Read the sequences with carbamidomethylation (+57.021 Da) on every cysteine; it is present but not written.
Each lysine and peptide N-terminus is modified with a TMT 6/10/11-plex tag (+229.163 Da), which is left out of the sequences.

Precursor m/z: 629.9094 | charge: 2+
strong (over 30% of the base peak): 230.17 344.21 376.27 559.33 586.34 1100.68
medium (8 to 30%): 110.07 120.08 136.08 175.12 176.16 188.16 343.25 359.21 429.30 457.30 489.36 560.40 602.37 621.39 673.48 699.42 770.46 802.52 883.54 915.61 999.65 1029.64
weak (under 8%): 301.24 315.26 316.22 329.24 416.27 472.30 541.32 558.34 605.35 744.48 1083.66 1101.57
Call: NLELALK
Estimated confidence: 0.60
Runners-up: NIELALK (prob. 0.40)
Mass alone cannot separate the I and L versions.
Ions assigned for the leading candidate: cleaved tag 230.17, a1 316.22, b1 344.21, y1 376.27, a2 429.30, b2 457.30, y2 489.36, a3 558.34, y3 560.40, b3 586.34, precursor-NH3 2+ 621.39, y4 673.48, b4 699.42, b5 770.46, y5 802.52, b6 883.54, y6 915.61

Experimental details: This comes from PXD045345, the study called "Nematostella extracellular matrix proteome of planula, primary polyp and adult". The specimen is from Nematostella vectensis. Conditions of this sample: material: decellularized mesoglea (extracellular matrix). The digesting enzyme was trypsin. Acquisition instrument: Q Exactive.